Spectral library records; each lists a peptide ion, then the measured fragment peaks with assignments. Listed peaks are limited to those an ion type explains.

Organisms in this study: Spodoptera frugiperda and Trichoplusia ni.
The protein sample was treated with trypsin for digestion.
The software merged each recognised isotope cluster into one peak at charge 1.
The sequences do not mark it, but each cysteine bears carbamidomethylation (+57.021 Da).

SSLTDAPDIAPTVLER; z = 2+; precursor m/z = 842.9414
157.061 = 41 <b2-H2O>,
175.071 = 42 <b2>,
175.119 = 136 <y1>,
187.071 = 39 <int DA>,
201.123 = 42 <int SL>,
213.087 = 71 <int PD>,
215.139 = 58 <int LT>,
217.082 = 68 <int TD>,
270.145 = 163 <b3-H2O>,
288.119 = 55 <int TDA>,
312.155 = 51 <int LTD-H2O>,
326.169 = 56 <int PDI>,
330.164 = 49 <int LTD>,
369.211 = 39 <int APTV>,
371.192 = 53 <b4-H2O>,
389.203 = 40 <b4>,
397.208 = 51 <int APDI>,
417.246 = 39 <y3>,
486.220 = 61 <b5-H2O>,
557.256 = 57 <b6-H2O>,
714.415 = 268 <y6>,
785.452 = 227 <y7>,
898.536 = 273 <y8>,
1013.562 = 71 <y9>,
1110.615 = 1000 <y10>,
1181.649 = 206 <y11>,
1296.679 = 123 <y12>,
1397.730 = 56 <y13>
ID confidence: 99%

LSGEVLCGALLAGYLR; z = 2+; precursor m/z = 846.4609
175.119 = 212 <y1>,
187.072 = 142 <int GE>,
201.123 = 156 <b2>,
213.160 = 76 <int VL>,
229.118 = 85 <int EV>,
240.134 = 137 <b3-H2O>,
274.102 = 257 <int SGE>,
286.139 = 151 <int GEV>,
359.193 = 104 <a4>,
373.172 = 227 <int SGEV>,
387.188 = 221 <b4>,
458.262 = 110 <a5>,
486.257 = 142 <b5>,
508.288 = 161 <y4>,
579.325 = 208 <y5>,
692.408 = 197 <y6>,
805.496 = 184 <y7>,
876.529 = 103 <y8>,
933.551 = 646 <y9>,
1093.581 = 1000 <y10>,
1206.666 = 861 <y11>,
1305.737 = 248 <y12>
ID confidence: 99%